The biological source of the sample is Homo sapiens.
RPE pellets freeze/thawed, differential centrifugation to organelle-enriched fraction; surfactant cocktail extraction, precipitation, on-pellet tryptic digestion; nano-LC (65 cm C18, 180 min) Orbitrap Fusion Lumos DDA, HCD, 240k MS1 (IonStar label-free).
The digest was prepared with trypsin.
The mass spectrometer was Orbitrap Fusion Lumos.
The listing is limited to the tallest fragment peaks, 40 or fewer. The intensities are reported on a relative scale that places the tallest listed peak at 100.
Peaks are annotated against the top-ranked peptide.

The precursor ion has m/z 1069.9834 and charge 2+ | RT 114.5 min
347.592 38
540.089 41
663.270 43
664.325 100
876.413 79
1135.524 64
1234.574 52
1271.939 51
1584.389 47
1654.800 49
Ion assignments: 664.325 (y6+), 876.413 (y8+), 1135.524 (y10+), 1234.574 (y11+), 663.270 (b6+)
Match: MSEDLSLEVC(+57.02)VPDPEFSGK 90%
Mods: carbamidomethylation on C10; Mass error: -1.2 ppm; Explained intensity: 60%; Cleavages seen: 5 of 18; Species: Homo sapiens